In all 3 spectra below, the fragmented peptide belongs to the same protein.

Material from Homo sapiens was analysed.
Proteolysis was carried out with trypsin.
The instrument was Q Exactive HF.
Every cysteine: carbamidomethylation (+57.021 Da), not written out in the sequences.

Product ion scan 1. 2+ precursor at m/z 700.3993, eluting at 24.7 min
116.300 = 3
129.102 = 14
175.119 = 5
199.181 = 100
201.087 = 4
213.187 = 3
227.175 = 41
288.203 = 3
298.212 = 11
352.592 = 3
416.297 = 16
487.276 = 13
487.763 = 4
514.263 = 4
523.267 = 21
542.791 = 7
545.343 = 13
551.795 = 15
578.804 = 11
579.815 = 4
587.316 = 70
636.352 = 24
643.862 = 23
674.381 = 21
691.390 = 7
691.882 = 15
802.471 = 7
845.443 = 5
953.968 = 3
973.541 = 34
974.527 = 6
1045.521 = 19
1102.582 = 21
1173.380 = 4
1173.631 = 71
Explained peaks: [(129.10, "y(1)-H2O"), (199.18, "a(2)"), (201.09, "AE internal"), (227.18, "b(2)"), (298.21, "b(3)"), (416.30, "y(3)"), (487.28, "y(8)++"), (542.79, "y(9)-H2O++"), (545.34, "y(4)"), (551.80, "y(9)++"), (578.80, "y(10)-NH3++"), (587.32, "y(10)++"), (643.86, "y(11)++"), (674.38, "y(5)"), (691.39, "parent-H2O++"), (691.88, "parent-NH3++"), (802.47, "y(6)"), (973.54, "y(8)"), (1102.58, "y(9)"), (1173.63, "y(10)")]
Proposed peptides: {"LIAEGNKEELRK": "99%"}

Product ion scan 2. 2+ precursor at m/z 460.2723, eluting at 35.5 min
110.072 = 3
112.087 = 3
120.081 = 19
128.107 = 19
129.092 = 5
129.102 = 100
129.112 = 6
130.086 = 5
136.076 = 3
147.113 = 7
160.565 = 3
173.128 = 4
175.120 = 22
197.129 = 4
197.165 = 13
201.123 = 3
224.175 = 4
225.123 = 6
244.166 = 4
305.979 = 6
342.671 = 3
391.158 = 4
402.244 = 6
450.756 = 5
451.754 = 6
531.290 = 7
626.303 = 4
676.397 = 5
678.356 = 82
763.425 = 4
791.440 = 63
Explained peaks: [(112.09, "imm. R-NH3"), (120.08, "imm. F"), (129.11, "imm. R"), (175.12, "y(1)"), (224.18, "b(2)-H2O"), (391.16, "FEN internal"), (402.24, "y(3)"), (451.75, "parent-NH3++"), (531.29, "y(4)"), (678.36, "y(5)"), (791.44, "y(6)")]
Proposed peptides: {"KLFENLR": "99%"}

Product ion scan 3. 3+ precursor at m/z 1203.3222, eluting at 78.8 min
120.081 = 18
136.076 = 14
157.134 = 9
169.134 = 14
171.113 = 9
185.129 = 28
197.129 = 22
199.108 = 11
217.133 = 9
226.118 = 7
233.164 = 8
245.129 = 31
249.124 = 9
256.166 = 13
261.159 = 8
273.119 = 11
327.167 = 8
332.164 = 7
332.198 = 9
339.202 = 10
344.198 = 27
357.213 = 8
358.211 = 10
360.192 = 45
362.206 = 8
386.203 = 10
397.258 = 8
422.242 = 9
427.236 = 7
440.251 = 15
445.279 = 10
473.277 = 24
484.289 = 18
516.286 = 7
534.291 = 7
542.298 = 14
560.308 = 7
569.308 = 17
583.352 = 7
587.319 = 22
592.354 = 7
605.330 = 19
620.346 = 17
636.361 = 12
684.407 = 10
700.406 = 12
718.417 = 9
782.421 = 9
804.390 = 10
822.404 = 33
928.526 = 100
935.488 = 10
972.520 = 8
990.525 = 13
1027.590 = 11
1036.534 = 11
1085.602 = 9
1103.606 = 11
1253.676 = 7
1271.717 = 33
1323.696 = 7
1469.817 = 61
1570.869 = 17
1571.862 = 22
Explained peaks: [(120.08, "imm. F"), (136.08, "imm. Y"), (157.13, "a(2)"), (169.13, "PV-CO internal"), (171.11, "GI internal"), (185.13, "b(2)"), (197.13, "PV internal"), (199.11, "TP internal"), (217.13, "PF-CO internal"), (233.16, "FI-CO internal"), (245.13, "PF internal"), (249.12, "TF internal"), (256.17, "b(3)"), (261.16, "FI internal"), (273.12, "SQG internal"), (339.20, "b(4)-H2O"), (344.20, "PFV internal"), (357.21, "b(4)"), (360.19, "PVY internal"), (362.21, "TFI internal"), (386.20, "ISQG internal"), (397.26, "y(3)"), (440.25, "b(5)-H2O"), (473.28, "IPVY internal"), (484.29, "y(4)"), (542.30, "PTPFV internal"), (583.35, "y(5)"), (587.32, "b(6)-H2O"), (605.33, "b(6)"), (620.35, "PVYLF internal"), (636.36, "y(11)++"), (684.41, "y(6)"), (700.41, "b(7)-H2O"), (718.42, "b(7)"), (928.53, "y(8)"), (972.52, "b(10)-H2O"), (990.53, "b(10)"), (1027.59, "y(9)"), (1085.60, "b(11)-H2O"), (1103.61, "b(11)"), (1271.72, "y(11)"), (1469.82, "y(13)"), (1570.87, "y(14)"), (1571.86, "y(14) isotope")]
Proposed peptides: {"LAATTFISQGIPVYLFSDITPTPFVPFTVSHLK": "99%"}

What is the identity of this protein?
Phosphopentomutase (PGM2, Q96G03).

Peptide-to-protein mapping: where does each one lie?
LIAEGNKEELRK (38-49), LAATTFISQGIPVYLFSDITPTPFVPFTVSHLK (123-155), KLFENLR (492-498).

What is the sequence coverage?
The peptides cover 52 of the 612 residues, i.e. 8%.